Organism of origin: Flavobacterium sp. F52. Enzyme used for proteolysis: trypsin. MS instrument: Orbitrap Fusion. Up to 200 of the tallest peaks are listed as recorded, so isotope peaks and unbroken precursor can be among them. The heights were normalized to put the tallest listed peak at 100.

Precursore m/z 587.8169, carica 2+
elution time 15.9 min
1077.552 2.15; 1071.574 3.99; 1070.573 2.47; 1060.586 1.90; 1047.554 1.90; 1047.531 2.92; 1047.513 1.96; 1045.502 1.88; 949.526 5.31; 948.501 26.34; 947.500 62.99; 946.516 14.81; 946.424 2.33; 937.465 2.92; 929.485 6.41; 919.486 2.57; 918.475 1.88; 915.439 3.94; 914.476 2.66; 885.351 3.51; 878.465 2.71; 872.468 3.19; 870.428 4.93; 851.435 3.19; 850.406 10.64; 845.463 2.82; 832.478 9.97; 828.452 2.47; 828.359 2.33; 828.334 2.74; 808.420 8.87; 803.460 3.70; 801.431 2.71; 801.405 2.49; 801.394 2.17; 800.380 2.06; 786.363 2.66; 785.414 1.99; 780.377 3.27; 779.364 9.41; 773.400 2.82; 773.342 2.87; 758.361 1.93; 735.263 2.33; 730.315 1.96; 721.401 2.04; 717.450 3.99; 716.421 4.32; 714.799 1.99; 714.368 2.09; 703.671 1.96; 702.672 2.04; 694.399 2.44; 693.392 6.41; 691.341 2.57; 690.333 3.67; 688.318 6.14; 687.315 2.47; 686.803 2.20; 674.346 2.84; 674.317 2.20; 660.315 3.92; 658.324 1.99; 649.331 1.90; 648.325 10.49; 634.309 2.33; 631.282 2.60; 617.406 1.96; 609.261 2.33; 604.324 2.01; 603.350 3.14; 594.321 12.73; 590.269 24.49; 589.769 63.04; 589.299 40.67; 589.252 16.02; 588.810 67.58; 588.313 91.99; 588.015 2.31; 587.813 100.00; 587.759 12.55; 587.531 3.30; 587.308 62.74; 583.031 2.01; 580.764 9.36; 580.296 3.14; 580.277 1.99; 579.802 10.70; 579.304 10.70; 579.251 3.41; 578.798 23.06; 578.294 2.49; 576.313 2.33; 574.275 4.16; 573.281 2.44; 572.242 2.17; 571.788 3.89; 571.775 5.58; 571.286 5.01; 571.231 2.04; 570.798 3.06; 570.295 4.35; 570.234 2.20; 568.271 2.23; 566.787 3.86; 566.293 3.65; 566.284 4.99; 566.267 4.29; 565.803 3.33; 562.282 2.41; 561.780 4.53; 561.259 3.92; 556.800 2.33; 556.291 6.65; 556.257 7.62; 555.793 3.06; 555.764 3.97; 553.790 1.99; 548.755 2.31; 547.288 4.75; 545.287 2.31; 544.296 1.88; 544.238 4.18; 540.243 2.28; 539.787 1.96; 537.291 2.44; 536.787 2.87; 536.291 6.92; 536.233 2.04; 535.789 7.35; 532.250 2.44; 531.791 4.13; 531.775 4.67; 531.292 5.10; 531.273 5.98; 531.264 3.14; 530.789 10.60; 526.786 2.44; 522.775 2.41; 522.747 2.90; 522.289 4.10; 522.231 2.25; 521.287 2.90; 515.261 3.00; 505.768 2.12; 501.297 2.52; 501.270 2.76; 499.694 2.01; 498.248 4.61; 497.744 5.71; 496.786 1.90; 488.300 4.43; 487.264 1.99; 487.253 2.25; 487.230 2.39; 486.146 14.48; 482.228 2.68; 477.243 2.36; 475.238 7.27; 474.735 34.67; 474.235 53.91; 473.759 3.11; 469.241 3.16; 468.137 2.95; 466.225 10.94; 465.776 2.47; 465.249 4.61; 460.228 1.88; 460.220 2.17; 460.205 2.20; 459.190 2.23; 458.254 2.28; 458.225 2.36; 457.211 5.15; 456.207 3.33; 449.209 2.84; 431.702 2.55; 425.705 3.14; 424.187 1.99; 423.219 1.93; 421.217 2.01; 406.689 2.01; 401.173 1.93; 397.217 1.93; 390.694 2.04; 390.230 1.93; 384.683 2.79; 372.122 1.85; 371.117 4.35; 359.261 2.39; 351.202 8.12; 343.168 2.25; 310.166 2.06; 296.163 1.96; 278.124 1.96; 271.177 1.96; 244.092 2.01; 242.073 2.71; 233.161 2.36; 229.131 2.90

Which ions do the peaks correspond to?
359.261: y3, 488.300: y4, 717.450: y6, 832.478: y7, 947.500: y8, 1060.586: y9, 530.789: y9^2, 687.315: b6, 915.439: b8, 458.225: b8^2, 929.485: y8-18, 465.249: y8-18^2, 522.289: y9-17^2, 449.209: b8-18^2, 505.768: b9-18^2, 587.813: prec^2, 531.292: y9^2 13C, 531.791: y9^2 13C2, 588.313: prec^2 13C, 588.810: prec^2 13C2, 948.501: y8 13C

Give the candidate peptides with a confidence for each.
NIDDTKEVLK - 0.99

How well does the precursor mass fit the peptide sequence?
m/z (calc) = 587.8193; error = -4.1 ppm.

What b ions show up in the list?
b6 and b8.

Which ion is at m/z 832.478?
Identity of m/z 832.478: y7 - the last 7 residues (DTKEVLK), charge 1+.